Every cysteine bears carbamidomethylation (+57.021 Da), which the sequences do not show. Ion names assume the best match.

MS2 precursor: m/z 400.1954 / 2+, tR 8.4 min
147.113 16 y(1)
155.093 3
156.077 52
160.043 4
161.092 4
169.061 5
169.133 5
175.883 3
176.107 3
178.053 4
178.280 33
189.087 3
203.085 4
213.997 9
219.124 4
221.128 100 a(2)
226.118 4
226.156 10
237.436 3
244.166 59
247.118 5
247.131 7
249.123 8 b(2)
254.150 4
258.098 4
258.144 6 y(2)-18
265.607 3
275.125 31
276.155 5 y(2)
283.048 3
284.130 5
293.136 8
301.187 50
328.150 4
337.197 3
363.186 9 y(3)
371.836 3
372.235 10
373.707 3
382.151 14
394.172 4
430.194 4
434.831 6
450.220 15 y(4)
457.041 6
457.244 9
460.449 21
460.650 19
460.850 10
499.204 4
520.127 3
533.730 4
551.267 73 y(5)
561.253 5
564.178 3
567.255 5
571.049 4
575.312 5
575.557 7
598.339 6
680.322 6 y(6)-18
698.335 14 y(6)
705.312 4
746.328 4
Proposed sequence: TFTSSEK (near certain)
PTMs: none
Formula: C34H54N8O14
Calculated monoisotopic mass: 798.3759 Da
Mass error: +0.4 ppm
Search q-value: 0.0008
Precursor neutral mass: 798.376 Da
Residues whose order the peaks leave open: none

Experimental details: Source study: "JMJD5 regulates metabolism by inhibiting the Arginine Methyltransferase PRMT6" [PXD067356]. Species in the dataset: Homo sapiens and Mus musculus. Recorded for this sample: genotype: JMJD5 catalytically dead mutant. The proteins underwent trypsin digestion. The mass spectrometer used was Orbitrap Fusion Lumos, with HCD as the fragmentation method.